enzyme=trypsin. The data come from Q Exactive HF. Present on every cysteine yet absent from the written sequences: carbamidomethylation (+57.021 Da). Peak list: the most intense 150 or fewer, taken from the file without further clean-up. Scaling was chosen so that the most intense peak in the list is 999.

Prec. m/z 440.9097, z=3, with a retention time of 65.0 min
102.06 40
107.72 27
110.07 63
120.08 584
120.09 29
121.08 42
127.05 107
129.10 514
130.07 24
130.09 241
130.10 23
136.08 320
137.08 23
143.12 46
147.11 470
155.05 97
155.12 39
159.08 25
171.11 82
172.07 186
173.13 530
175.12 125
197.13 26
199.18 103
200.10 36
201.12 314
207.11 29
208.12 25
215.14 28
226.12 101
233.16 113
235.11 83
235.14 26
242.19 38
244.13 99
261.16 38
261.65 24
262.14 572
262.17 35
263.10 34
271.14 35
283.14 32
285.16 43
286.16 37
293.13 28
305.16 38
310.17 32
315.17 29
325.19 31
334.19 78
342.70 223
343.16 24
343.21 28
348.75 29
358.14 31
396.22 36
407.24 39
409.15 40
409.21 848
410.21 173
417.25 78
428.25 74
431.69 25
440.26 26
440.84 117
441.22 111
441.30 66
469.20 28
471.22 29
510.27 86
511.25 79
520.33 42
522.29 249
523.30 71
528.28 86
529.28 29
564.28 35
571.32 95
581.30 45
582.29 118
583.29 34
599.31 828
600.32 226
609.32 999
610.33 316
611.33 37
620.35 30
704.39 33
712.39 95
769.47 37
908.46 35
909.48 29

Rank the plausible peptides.
GNLKDAISLFDK
P(correct): 0.99

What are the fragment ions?
609.32 y_5+, 409.21 y_3+, 599.31 b_6+, 120.08 immonium F, 262.14 y_2+, 173.13 internal-IS-CO, 129.10 y_1-H2O+, 147.11 y_1+, 610.33 y_5+ iso1, 201.12 internal-IS, 522.29 y_4+, 130.09 y_1-NH3+, 600.32 b_6+ iso1, 172.07 b_2+, 410.21 y_3+ iso1, 582.29 b_6-NH3+, 233.16 internal-LF-CO, 244.13 y_2-H2O+, 155.05 b_2-NH3+, 571.32 a_6+, 712.39 b_7+, 510.27 b_5-H2O+, 528.28 b_5+, 235.11 internal-FD-CO, 511.25 b_5-NH3+, 428.25 internal-LKDA, 523.30 y_4+ iso1, 581.30 b_6-H2O+, 285.16 b_3+, 121.08 immonium F iso1, 261.16 internal-LF, 305.16 y_5++, 242.19 internal-LK, 611.33 y_5+ iso2, 396.22 b_4-NH3+, 263.10 internal-FD, 583.29 b_6-NH3+ iso1, 704.39 y_6-H2O+, 315.17 internal-KDA, 529.28 b_5+ iso1, 261.65 y_4++, 130.10 y_1-H2O+ iso1

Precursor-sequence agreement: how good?
Referenced to the computed m/z of 440.9101, the error is -0.9 ppm.

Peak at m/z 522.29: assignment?
For m/z 522.29, the assignment is y_4+: the last 4 residues (LFDK), charge 1+.

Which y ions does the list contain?
y1, y2, y3, y4 and y5.